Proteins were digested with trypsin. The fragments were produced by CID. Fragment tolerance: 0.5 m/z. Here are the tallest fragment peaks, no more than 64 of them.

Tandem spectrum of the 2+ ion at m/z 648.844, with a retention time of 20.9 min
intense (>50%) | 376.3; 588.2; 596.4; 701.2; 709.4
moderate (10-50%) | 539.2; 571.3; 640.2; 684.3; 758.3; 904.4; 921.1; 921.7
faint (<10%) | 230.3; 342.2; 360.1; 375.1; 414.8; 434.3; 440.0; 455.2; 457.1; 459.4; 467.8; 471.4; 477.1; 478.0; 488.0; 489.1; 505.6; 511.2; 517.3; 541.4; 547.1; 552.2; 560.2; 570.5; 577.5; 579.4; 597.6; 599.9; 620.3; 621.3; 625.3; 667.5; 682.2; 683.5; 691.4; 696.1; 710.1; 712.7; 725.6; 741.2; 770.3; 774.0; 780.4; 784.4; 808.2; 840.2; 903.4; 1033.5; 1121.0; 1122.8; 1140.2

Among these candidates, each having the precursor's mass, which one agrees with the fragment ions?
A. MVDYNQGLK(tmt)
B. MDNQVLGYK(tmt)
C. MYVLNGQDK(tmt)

B = MDNQVLGYK(tmt).

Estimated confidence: 99%
Peak annotations:
mz,ion
376.3,y1
489.1,b4
539.2,y2
571.3,b5-NH3
588.2,b5
596.4,y3
597.6,y3 M+1
684.3,b6-NH3
701.2,b6
709.4,y4
741.2,b7-NH3
758.3,b7
808.2,y5
903.4,b8-H2O
904.4,b8-NH3
921.1,b8
1033.5,y7-NH3